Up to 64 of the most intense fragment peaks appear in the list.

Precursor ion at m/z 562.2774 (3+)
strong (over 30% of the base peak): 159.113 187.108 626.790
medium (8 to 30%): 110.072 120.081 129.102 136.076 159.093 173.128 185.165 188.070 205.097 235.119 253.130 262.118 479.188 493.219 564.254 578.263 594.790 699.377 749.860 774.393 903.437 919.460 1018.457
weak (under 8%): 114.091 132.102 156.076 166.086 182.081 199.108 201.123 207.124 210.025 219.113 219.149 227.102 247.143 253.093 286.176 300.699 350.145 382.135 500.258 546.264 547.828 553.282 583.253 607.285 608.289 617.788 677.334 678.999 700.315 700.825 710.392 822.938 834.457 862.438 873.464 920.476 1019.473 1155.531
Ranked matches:
- SVVFPHDEPLAGRNM(+15.99) [0.99]
Precursor mass error: +3.8 ppm
Protein match: Sarcosine dehydrogenase, mitochondrial (SARDH, Q9UL12)
Termini: one end was not made by the enzyme
Order taken from the database: S1-V2, G12-M15
Fragment ions:
* 110.07 = imm. H
* 120.08 = imm. F
* 159.11 = a2
* 187.11 = b2
* 199.11 = internal EP-CO
* 207.12 = internal PH-CO
* 219.15 = internal VF-CO
* 227.10 = internal EP
* 235.12 = internal PH
* 247.14 = internal VF
* 253.09 = internal HD
* 286.18 = b3
* 350.15 = internal PHD
* 382.14 = internal HDE
* 479.19 = internal PHDE
* 493.22 = y4
* 500.26 = y5-CH4SO
* 546.26 = y10-CH4SO(2+)
* 564.25 = y5
* 578.26 = y10(2+)
* 594.79 = y11-CH4SO(2+)
* 617.79 = y11-H2O(2+)
* 626.79 = y11(2+)
* 677.33 = y6
* 700.32 = y12(2+)
* 710.39 = y7-CH4SO
* 749.86 = y13(2+)
* 774.39 = y7
* 903.44 = y8
* 1018.46 = y9
* 1155.53 = y10

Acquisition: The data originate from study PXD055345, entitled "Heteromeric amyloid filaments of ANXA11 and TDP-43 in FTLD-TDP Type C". Organism(s): Homo sapiens. Sample conditions: material: prefrontal cortex, sarkosyl-insoluble filament extract; clinical group: FTLD-TDP type C; extract: sarkosyl-insoluble, chymotrypsin digest; fraction: 3. Protease used: chymotrypsin. For these measurements the instrument was Q Exactive Plus and fragmentation was done by HCD.